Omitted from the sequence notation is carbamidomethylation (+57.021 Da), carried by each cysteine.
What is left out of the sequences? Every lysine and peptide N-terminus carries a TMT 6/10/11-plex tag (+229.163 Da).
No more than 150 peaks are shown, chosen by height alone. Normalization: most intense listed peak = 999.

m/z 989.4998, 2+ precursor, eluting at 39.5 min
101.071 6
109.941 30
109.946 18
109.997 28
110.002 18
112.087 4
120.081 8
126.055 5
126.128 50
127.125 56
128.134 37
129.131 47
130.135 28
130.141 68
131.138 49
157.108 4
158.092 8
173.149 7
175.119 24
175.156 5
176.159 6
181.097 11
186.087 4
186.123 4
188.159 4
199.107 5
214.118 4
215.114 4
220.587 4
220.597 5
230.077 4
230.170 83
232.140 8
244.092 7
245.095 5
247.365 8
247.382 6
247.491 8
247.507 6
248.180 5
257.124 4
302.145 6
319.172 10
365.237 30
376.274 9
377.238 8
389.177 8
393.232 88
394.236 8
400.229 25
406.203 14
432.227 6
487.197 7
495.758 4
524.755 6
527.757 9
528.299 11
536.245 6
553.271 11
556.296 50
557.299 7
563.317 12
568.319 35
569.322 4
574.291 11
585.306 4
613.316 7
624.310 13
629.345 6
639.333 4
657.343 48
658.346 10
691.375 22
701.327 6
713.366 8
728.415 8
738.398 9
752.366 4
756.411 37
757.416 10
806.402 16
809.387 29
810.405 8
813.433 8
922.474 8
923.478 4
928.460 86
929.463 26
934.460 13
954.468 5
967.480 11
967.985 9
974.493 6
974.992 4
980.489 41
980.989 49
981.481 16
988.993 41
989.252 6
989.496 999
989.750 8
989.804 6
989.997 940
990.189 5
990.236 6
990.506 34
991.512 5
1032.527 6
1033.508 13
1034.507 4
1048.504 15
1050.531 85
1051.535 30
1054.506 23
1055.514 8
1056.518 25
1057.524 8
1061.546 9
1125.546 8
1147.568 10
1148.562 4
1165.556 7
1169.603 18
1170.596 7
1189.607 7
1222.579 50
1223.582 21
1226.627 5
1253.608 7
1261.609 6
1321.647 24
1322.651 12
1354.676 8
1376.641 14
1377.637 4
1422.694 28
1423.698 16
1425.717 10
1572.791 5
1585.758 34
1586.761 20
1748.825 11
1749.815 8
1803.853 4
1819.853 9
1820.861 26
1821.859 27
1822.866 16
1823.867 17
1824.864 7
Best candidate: YYTVGDQIGQAFSSGR
Posterior probability: 99%
Mods: only the fixed ones
Formula: C85[13C]4H133N22[15N]O28
Theoretical neutral mass: 1976.9795 Da
Bond coverage: 15 of 15
Protein match: Flavin reductase family protein (DQK91_03870, A0A6P1ZL31)
Position in protein: 169-184
Species: Oceanidesulfovibrio marinus
Measured neutral mass: 1976.985 Da
Stretches of unproven order: none
Interpreted peaks: 175.119: y1, 232.140: y2, 319.172: y3, 406.203: y4, 553.271: y5, 624.310: y6, 752.366: y7, 809.387: y8, 922.474: y9, 1050.531: y10, 1165.556: y11, 1222.579: y12, 1321.647: y13, 1422.694: y14, 1585.758: y15, 393.232: b1, 556.296: b2, 657.343: b3, 756.411: b4, 813.433: b5, 928.460: b6, 1056.518: b7, 1169.603: b8, 1226.627: b9, 1354.676: b10, 1425.717: b11, 1572.791: b12, 157.108: y1-H2O, 158.092: y1-NH3, 215.114: y2-NH3, 302.145: y3-NH3, 389.177: y4-NH3, 536.245: y5-NH3, 1032.527: y10-H2O, 1033.508: y10-NH3, 639.333: b3-H2O, 738.398: b4-H2O, 365.237: a1, 528.299: a2, 629.345: a3, 728.415: a4, 980.489: precursor-H2O²⁺, 989.496: precursor²⁺, 186.087: int(GQ), 244.092: int(DQ), 257.124: int(GQA), 101.071: immonium Q, 112.087: immonium R-NH3, 120.081: immonium F, 230.170: intact tag, 126.128: reporter ion, 127.125: reporter ion, 128.134: reporter ion, 129.131: reporter ion, 130.135: reporter ion, 130.141: reporter ion, 131.138: reporter ion, 394.236: b1+i, 557.299: b2+i, 658.346: b3+i, 757.416: b4+i, 923.478: y9+i, 929.463: b6+i, 980.989: precursor-H2O²⁺+i, 989.997: precursor²⁺+i, 990.506: precursor²⁺+2i, 1034.507: y10-NH3+i, 1051.535: y10+i, 1057.524: b7+i, 1223.582: y12+i, 1322.651: y13+i, 1423.698: y14+i, 1586.761: y15+i

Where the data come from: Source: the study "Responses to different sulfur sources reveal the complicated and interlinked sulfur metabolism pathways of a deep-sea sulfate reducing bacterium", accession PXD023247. The sample was prepared from Oceanidesulfovibrio marinus. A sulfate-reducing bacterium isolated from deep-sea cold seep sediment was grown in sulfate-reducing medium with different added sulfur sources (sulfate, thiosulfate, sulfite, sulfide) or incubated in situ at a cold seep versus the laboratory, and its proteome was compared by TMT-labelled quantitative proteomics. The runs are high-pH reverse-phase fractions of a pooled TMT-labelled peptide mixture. Sample conditions: run type: fraction series; strain: CS1; material: cells. The protein sample was treated with trypsin for digestion. Peptides were fragmented with HCD and the spectra were recorded on Q Exactive Plus.